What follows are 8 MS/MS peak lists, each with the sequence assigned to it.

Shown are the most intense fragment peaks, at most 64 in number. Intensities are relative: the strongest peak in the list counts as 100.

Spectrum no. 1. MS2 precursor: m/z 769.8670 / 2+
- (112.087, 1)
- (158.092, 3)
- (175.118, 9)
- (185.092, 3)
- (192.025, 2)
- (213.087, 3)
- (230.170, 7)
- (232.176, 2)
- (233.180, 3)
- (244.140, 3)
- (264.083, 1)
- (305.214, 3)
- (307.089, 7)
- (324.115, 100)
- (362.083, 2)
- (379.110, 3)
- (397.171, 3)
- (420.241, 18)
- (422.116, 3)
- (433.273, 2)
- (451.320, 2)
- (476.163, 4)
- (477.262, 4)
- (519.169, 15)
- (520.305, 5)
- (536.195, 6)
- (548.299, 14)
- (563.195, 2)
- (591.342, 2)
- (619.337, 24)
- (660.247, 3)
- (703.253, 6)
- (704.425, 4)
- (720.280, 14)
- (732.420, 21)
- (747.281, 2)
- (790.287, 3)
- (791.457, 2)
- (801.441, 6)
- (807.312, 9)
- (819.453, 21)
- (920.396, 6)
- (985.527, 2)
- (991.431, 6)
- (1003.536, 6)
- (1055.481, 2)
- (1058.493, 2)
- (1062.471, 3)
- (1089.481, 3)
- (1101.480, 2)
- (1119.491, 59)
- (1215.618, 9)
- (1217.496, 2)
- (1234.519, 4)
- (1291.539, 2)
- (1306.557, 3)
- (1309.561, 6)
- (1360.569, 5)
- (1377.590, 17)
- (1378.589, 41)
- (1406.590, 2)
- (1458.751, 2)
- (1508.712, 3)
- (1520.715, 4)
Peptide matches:
1. [+304.2071]-DGAALSPSPDC[+45.9877]R (high, 90%)
Protein's organism: Mus musculus
Annotated peaks: 324.115 y(2) | 1119.491 y(11) | 619.337 b(4) | 732.420 b(5) | 819.453 b(6) | 420.241 b(1) | 519.169 y(4)-NH3 | 720.280 y(6) | 548.299 b(3) | 175.118 y(1) | 1215.618 b(10) | 807.312 y(7) | 307.089 y(2)-NH3 | 801.441 b(6)-H2O | 703.253 y(6)-NH3 | 536.195 y(4) | 991.431 y(9) | 1003.536 b(8) | 920.396 y(8) | 520.305 a(3) | 477.262 b(2) | 704.425 a(5) | 790.287 y(7)-NH3 | 185.092 int SP | 213.087 int PD | 305.214 intact tag | 1062.471 y(10) | 397.171 int PSPD | 158.092 y(1)-NH3 | 422.116 y(3)-NH3 | 591.342 a(4) | 362.083 int PDC[+45.9877] | 791.457 a(6) | 1101.480 y(11)-H2O | 985.527 b(8)-H2O | 112.087 immonium R-NH3

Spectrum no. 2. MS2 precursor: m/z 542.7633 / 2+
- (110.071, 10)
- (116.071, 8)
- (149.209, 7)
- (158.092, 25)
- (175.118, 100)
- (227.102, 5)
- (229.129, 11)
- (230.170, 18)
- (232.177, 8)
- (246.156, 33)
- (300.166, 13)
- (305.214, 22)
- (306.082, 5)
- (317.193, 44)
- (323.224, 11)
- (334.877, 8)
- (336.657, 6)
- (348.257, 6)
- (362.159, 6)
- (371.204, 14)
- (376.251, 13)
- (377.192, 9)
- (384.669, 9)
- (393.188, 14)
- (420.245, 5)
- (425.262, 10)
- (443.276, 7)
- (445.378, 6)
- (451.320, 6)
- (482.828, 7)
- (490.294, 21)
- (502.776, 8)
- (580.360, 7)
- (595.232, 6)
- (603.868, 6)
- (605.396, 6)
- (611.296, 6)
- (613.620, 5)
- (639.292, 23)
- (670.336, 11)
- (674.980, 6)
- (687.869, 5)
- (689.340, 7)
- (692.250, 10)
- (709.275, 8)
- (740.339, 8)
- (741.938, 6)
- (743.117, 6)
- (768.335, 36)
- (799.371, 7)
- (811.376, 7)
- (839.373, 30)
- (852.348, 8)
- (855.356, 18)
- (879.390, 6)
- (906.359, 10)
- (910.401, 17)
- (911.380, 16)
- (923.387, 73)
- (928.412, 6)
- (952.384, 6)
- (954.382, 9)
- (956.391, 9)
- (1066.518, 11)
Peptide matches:
1. [+304.2071]-ANC[+45.9877]EAAR (high, 90%)
Protein's organism: Mus musculus
Annotated peaks: 175.118 y(1) | 317.193 y(3) | 768.335 b(4) | 246.156 y(2) | 839.373 b(5) | 158.092 y(1)-NH3 | 639.292 b(3) | 305.214 intact tag | 490.294 b(2) | 910.401 b(6) | 376.251 b(1) | 300.166 y(3)-NH3 | 229.129 y(2)-NH3 | 692.250 y(6)-NH3 | 709.275 y(6) | 740.339 a(4) | 811.376 a(5) | 348.257 a(1) | 611.296 a(3) | 595.232 y(5)

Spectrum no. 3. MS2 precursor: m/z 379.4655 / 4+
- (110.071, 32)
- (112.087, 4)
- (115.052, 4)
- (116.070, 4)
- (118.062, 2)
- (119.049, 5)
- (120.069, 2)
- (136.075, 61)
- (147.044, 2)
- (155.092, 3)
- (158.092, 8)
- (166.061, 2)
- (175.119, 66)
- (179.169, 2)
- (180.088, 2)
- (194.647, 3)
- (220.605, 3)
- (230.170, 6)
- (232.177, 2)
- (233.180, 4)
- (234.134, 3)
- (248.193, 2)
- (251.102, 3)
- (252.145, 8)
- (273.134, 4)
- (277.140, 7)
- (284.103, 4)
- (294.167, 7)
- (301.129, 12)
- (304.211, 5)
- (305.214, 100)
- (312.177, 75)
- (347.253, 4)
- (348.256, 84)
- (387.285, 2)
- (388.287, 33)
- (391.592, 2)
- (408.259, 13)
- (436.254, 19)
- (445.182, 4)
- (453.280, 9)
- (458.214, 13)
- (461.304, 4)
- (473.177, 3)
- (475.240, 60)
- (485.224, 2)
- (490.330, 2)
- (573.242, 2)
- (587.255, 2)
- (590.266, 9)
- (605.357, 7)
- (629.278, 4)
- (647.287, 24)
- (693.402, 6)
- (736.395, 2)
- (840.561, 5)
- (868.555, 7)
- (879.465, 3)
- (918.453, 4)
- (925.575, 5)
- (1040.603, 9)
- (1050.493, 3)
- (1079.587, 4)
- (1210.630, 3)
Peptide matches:
1. [TMTpro]-MK[TMTpro]GDYHR (very high, 99%)
Molecular formula: C54[13C]14H109N15[15N]4O17S | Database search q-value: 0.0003 | Protein's organism: Mus musculus
Annotated peaks: 305.214 intact tag | 312.177 y(2) | 175.119 y(1) | 136.075 immonium Y | 475.240 y(3) | 110.071 immonium H | 647.287 y(5) | 436.254 b(1) | 458.214 y(3)-NH3 | 408.259 a(1) | 301.129 int YH | 1040.603 b(4) | 590.266 y(4) | 158.092 y(1)-NH3 | 294.167 y(2)-H2O | 605.357 int K[TMTpro]GD | 868.555 b(2) | 925.575 b(3) | 840.561 a(2) | 273.134 int YH-CO | 1079.587 y(6) | 112.087 immonium R-NH3 | 629.278 y(5)-H2O | 473.177 int GDYH | 490.330 int K[TMTpro]G | 573.242 y(4)-NH3

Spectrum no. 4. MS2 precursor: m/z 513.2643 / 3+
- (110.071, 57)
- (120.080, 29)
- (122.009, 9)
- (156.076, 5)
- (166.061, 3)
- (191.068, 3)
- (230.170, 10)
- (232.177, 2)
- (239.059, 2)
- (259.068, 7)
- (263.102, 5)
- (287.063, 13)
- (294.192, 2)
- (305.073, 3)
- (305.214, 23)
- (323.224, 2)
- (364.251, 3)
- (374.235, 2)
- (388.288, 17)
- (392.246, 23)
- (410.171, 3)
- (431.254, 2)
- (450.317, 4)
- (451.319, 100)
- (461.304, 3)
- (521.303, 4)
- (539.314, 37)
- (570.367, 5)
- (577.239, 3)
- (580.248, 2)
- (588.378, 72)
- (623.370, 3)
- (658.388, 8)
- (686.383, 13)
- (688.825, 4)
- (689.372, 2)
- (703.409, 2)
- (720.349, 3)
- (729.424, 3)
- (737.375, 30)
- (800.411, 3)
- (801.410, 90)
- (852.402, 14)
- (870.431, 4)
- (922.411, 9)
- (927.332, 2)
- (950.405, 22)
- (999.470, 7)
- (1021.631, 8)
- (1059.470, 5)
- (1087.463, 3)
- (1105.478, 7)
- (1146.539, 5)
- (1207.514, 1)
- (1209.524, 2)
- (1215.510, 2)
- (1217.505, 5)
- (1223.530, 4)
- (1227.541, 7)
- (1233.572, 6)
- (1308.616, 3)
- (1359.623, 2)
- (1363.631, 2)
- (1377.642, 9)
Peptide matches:
1. [+304.2071]-SFFDC[+45.9877]HK[+304.2071] (high, 90%)
Protein's organism: Mus musculus
Annotated peaks: 451.319 y(1) | 801.410 b(4) | 588.378 y(2) | 110.071 immonium H | 539.314 b(2) | 737.375 y(3) | 120.080 immonium F | 392.246 b(1) | 305.214 intact tag | 950.405 b(5) | 852.402 y(4) | 287.063 int C[+45.9877]H | 686.383 b(3) | 922.411 a(5) | 658.388 a(3) | 999.470 y(5) | 259.068 int C[+45.9877]H-CO | 263.102 int FD | 570.367 y(2)-H2O | 1059.470 a(6) | 1146.539 y(6) | 521.303 b(2)-H2O | 1087.463 b(6) | 720.349 y(3)-NH3 | 410.171 int FFD | 364.251 a(1)

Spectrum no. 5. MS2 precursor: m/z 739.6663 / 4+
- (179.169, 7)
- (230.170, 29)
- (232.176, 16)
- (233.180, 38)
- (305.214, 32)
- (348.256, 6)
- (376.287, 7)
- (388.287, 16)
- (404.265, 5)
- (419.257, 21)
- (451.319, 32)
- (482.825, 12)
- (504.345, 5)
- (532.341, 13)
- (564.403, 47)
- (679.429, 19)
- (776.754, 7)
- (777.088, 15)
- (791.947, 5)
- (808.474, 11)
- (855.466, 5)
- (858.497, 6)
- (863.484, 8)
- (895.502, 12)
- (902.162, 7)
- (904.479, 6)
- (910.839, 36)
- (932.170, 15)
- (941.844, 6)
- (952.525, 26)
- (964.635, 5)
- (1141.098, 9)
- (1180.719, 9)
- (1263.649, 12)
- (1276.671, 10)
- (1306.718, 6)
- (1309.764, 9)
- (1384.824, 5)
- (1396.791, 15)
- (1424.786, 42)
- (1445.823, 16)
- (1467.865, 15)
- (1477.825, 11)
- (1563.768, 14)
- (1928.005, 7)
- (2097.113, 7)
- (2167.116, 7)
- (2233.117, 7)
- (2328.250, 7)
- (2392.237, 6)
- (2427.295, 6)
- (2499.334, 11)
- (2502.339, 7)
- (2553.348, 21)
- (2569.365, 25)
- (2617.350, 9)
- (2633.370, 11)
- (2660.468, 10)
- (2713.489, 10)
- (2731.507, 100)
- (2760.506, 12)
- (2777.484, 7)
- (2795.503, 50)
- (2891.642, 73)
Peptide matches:
1. [TMTpro]-NLK[TMTpro]SEEDM[Oxidation]K[TMTpro]GSEDLK[TMTpro] (very high, 99%)
Molecular formula: C102[13C]28H219N23[15N]8O42S | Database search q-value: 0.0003 | Protein's organism: Mus musculus
Annotated peaks: 564.403 y(2) | 1424.786 b(7) | 451.319 y(1) | 305.214 intact tag | 952.525 y(6) | 419.257 b(1) | 679.429 y(3) | 1396.791 a(7) | 1467.865 y(8)-CH4SO | 532.341 b(2) | 895.502 y(5) | 482.825 b(3)^2+ | 808.474 y(4) | 1309.764 b(6) | 1180.719 b(5) | 2328.250 b(13)-CH4SO | 1928.005 y(12)-CH4SO | 2392.237 b(13) | 1384.824 y(7) | 504.345 a(2) | 964.635 b(3)

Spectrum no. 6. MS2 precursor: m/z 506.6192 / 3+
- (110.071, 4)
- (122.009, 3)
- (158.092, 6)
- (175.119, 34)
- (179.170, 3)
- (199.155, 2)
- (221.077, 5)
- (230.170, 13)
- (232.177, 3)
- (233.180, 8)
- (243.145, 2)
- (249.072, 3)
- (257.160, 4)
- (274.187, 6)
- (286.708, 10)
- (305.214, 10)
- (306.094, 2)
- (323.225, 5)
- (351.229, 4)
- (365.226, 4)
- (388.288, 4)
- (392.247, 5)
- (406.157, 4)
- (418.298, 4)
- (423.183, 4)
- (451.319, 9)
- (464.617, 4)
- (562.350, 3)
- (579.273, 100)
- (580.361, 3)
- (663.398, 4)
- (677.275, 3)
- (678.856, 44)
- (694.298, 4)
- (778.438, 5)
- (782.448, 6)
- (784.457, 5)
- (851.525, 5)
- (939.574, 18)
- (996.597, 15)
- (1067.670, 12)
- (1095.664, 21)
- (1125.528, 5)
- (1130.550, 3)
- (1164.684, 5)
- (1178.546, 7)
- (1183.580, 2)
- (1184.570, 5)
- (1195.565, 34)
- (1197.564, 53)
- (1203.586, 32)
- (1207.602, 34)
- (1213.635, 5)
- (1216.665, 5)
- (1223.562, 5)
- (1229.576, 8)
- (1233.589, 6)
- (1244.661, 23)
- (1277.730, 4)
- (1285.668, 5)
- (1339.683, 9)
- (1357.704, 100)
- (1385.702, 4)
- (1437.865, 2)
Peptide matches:
1. [+304.2071]-SK[+304.2071]DGVC[+45.9877]VR (high, 90%)
Protein's organism: Mus musculus
Annotated peaks: 579.273 y(5) | 175.119 y(1) | 1244.661 b(6) | 1095.664 b(5) | 939.574 b(3) | 996.597 b(4) | 1067.670 a(5) | 305.214 intact tag | 158.092 y(1)-NH3 | 274.187 y(2) | 1216.665 a(6) | 392.247 b(1) | 406.157 y(3)-NH3 | 694.298 y(6) | 257.160 y(2)-NH3 | 423.183 y(3) | 677.275 y(6)-NH3 | 306.094 int GVC[+45.9877]

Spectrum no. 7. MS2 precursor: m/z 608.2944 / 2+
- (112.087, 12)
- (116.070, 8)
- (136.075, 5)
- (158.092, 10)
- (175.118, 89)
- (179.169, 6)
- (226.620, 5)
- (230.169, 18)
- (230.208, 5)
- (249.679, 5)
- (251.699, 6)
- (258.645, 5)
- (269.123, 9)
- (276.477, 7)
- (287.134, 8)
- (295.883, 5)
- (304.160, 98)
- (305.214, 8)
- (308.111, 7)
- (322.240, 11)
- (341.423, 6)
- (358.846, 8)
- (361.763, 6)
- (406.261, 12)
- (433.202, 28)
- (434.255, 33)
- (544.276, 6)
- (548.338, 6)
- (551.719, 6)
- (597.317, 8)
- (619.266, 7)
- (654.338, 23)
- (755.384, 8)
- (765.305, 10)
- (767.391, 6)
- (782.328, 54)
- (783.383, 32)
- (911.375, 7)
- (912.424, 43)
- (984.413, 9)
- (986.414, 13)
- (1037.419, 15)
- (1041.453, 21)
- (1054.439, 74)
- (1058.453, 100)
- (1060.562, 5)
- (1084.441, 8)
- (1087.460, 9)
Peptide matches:
1. [TMTpro]-EYGEEER (very high, 99%)
Molecular formula: C45[13C]7H79N11[15N]2O20 | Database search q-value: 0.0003 | Protein's organism: Mus musculus
Annotated peaks: 304.160 y(2) | 175.118 y(1) | 782.328 y(6) | 912.424 b(5) | 434.255 b(1) | 783.383 b(4) | 433.202 y(3) | 654.338 b(3) | 406.261 a(1) | 112.087 immonium R-NH3 | 765.305 y(6)-NH3 | 158.092 y(1)-NH3 | 597.317 b(2) | 287.134 y(2)-NH3 | 305.214 intact tag | 755.384 a(4) | 619.266 y(5) | 136.075 immonium Y

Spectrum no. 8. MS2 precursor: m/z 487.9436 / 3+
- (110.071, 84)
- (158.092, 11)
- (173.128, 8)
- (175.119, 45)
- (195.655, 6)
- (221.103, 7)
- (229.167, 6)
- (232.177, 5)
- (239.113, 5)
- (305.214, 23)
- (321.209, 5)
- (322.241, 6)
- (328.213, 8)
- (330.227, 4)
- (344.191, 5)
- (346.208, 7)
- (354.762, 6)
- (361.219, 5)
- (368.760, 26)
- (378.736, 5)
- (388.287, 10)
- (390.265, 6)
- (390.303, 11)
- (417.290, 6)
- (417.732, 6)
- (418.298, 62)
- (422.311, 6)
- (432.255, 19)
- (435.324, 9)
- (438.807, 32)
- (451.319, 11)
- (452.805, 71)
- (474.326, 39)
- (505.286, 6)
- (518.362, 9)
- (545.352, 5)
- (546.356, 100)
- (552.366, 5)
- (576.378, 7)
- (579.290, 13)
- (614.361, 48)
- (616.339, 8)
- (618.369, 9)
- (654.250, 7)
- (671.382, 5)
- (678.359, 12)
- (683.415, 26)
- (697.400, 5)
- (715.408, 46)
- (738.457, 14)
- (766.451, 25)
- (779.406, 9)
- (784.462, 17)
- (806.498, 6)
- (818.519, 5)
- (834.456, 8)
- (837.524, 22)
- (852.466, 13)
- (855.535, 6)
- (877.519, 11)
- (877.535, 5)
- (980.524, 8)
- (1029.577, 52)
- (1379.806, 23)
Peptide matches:
1. [TMTpro]-IQHTVM[Oxidation]ASVR (very high, 99%)
Molecular formula: C56[13C]7H109N17[15N]2O18S | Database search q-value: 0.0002 | Protein's organism: Mus musculus
Annotated peaks: 546.356 b(2) | 110.071 immonium H | 418.298 b(1) | 614.361 y(6)-CH4SO | 715.408 y(7)-CH4SO | 175.119 y(1) | 683.415 b(3) | 766.451 b(4)-H2O | 305.214 intact tag | 432.255 y(4) | 784.462 b(4) | 852.466 y(8)-CH4SO | 579.290 y(5) | 678.359 y(6) | 390.303 a(1) | 158.092 y(1)-NH3 | 779.406 y(7) | 518.362 a(2) | 980.524 y(9)-CH4SO | 221.103 int HT-H2O | 239.113 int HT | 344.191 y(3)-NH3 | 361.219 y(3)

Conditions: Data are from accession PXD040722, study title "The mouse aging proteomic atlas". The analysed material came from Mus musculus. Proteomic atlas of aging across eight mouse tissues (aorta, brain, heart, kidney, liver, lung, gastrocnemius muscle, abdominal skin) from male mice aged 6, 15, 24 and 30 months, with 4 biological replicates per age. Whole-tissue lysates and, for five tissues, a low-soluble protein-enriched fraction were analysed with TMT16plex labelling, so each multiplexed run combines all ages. The protein sample was treated with trypsin for digestion. For these measurements the instrument was Orbitrap Fusion Lumos.